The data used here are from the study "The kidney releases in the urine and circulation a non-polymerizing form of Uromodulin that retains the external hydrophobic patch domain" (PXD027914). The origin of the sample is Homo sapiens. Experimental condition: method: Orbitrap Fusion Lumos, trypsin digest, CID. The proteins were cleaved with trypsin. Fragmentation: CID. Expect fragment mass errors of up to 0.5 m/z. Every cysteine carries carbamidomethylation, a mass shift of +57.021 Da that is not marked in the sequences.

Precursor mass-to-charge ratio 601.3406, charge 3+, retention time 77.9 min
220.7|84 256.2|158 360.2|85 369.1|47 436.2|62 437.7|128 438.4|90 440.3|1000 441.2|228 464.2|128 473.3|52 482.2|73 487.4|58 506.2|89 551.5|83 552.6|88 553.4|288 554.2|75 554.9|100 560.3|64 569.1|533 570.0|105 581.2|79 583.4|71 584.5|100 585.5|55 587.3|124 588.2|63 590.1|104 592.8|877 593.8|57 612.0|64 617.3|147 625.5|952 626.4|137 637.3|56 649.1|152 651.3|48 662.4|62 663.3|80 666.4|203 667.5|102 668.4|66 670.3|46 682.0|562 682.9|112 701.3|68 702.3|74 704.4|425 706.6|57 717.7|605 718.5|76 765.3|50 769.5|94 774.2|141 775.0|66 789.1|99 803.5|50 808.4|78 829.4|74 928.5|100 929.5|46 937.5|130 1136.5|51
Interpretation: QLPTLILFQGGKEAMR (80%)
Explained peaks:
506.2	y4
1136.5	y10
569.1	y10^2
625.5	y11^2
682.0	y12^2
440.3	b4
220.7	b4^2
553.4	b5
666.4	b6
464.2	b8^2
649.1	b12^2
360.2	y3-17
617.3	y5-17
704.4	b13-18^2
441.2	b4 M+1
554.2	b5 M+1
667.5	b6 M+1